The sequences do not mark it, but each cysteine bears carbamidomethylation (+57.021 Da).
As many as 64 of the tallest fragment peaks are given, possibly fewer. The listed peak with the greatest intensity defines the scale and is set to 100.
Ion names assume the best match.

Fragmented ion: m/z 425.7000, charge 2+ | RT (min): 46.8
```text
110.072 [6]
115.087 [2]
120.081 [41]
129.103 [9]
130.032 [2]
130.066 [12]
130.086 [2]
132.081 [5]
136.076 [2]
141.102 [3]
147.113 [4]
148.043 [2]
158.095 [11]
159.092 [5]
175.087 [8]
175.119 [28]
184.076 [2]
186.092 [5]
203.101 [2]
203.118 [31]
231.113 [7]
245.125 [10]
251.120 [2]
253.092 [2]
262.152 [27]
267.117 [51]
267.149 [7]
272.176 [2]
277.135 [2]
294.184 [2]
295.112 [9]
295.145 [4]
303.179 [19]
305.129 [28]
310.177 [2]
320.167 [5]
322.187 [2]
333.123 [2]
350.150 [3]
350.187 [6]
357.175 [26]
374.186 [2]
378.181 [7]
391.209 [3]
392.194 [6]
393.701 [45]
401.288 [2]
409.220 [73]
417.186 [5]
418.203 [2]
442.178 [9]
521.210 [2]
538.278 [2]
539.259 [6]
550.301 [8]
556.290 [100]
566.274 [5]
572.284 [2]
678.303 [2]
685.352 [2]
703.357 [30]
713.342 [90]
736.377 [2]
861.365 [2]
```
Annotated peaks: 175.119 y1 | 262.152 y2 | 409.220 y3 | 556.290 y4 | 703.357 y5 | 295.112 b2 | 442.178 b3 | 158.095 y1-NH3 | 245.125 y2-NH3 | 391.209 y3-H2O | 392.194 y3-NH3 | 538.278 y4-H2O | 539.259 y4-NH3 | 685.352 y5-H2O | 231.113 b2-CH4SO | 378.181 b3-CH4SO | 267.117 a2 | 393.701 parent-CH4SO++ | 417.186 parent-NH3++ | 267.149 int(FF-CO) | 295.145 int(FF) | 120.081 F immonium
Ranked matches:
- M[Oxidation]FFFSR - 0.99
Formula: C41H55N9O9S; Calculated monoisotopic mass: 849.3843 Da; Bond coverage: 5 of 5; Protein match: rRNA methyltransferase 3, mitochondrial (MRM3, Q9HC36); Residues: 143-148; Taxon: Homo sapiens; Measured neutral mass: 849.385 Da; Residues the ladder does not order: none

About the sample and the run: Origin (species): Homo sapiens. The proteins had been digested by trypsin. The fragmentation method was HCD.